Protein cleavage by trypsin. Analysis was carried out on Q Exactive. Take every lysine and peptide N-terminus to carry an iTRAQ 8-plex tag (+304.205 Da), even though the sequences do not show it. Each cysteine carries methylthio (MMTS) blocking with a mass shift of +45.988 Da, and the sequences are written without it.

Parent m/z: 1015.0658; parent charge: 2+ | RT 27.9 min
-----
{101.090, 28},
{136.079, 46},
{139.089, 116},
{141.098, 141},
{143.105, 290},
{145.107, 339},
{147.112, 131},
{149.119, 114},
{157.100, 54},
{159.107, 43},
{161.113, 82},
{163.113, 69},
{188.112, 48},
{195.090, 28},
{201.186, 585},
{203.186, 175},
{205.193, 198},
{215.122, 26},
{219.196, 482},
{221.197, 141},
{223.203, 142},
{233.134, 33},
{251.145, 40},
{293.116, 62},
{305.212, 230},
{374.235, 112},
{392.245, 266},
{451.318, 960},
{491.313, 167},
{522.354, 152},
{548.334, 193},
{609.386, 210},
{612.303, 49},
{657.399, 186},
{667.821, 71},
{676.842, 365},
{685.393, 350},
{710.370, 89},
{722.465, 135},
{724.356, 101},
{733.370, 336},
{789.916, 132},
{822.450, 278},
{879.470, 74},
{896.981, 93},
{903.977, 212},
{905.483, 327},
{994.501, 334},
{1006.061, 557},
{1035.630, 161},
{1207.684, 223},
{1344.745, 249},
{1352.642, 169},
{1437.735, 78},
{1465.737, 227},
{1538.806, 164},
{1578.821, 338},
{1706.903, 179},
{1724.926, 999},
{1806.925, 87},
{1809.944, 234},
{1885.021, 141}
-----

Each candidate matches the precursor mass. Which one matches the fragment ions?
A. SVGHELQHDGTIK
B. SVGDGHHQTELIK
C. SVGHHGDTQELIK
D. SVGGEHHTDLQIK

Choose C, SVGHHGDTQELIK. The matched b and y ions number 12 for A, 14 for B, 18 for C and 9 for D.

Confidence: 0.99
Fragment matches:
* 451.318 = y1
* 1035.630 = y6
* 1207.684 = y8
* 1344.745 = y9
* 1538.806 = y11
* 392.245 = b1
* 491.313 = b2
* 548.334 = b3
* 685.393 = b4
* 822.450 = b5
* 879.470 = b6
* 994.501 = b7
* 612.303 = b9++
* 1352.642 = b10
* 1465.737 = b11
* 733.370 = b11++
* 1578.821 = b12
* 789.916 = b12++
* 667.821 = b10-H2O++
* 724.356 = b11-H2O++
* 657.399 = a4
* 1437.735 = a11
* 1006.061 = prec-H2O++
* 305.212 = intact tag